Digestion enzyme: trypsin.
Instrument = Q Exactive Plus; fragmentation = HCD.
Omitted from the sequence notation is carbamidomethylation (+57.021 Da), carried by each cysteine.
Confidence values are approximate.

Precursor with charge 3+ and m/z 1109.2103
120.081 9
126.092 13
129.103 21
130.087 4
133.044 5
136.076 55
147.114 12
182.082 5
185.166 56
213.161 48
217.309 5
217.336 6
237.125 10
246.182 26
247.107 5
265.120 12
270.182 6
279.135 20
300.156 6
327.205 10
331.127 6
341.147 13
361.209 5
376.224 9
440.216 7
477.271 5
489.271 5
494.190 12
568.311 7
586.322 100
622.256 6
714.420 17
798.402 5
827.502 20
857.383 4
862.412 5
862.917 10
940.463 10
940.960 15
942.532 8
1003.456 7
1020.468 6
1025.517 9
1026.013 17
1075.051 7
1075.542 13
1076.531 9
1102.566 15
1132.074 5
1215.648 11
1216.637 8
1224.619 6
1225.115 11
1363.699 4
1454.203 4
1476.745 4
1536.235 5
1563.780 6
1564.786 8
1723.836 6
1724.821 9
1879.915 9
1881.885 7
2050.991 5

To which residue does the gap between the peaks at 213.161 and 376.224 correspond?
That is a gap of 163.063, so it matches tyrosine (Y) (residue mass 163.063).

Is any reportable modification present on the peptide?
Yes. What should be reported: malonylation on K12.

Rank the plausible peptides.
LVYTNDQGEIVK[+86.0004]GVCSNFLCDLKPGADVK
Confidence: 99%

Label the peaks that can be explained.
| m/z | ion |
|---|---|
| 147.114 | y(1) |
| 246.182 | y(2) |
| 361.209 | y(3) |
| 489.271 | y(5) |
| 586.322 | y(6) |
| 714.420 | y(7) |
| 827.502 | y(8) |
| 942.532 | y(9) |
| 1102.566 | y(10) |
| 1215.648 | y(11) |
| 1476.745 | y(13) |
| 1563.780 | y(14) |
| 1723.836 | y(15) |
| 862.412 | y(15)^2+ |
| 1879.915 | y(17) |
| 940.463 | y(17)^2+ |
| 213.161 | b(2) |
| 376.224 | b(3) |
| 477.271 | b(4) |
| 1020.468 | b(9) |
| 129.103 | y(1)-18 |
| 130.087 | y(1)-17 |
| 568.311 | y(6)-18 |
| 185.166 | a(2) |
| 237.125 | internal-YT-28 |
| 247.107 | internal-YT-18 |
| 265.120 | internal-YT |
| 300.156 | internal-GEI |
| 331.127 | internal-TND |
| 341.147 | internal-PGAD |
| 440.216 | internal-PGADV |
| 494.190 | internal-YTND |
| 120.081 | immonium F |
| 133.044 | immonium C(cam) |
| 136.076 | immonium Y |
| 862.917 | y(15)^2+ isotope |
| 940.960 | y(17)^2+ isotope |
| 1216.637 | y(11) isotope |
| 1564.786 | y(14) isotope |
| 1724.821 | y(15) isotope |

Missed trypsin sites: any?
There are none.

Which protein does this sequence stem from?
Ferredoxin--NADP reductase, chloroplastic (B6T9S5), residues 173 to 201; number of other genes with the same peptide: 1.

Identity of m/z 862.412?
m/z 862.412 is labelled y(15)^2+, which refers to the last 15 residues (CSNFLCDLKPGADVK), charge 2+.

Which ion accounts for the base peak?
That's y(6) at m/z 586.322, in other words the last 6 residues (PGADVK), charge 1+.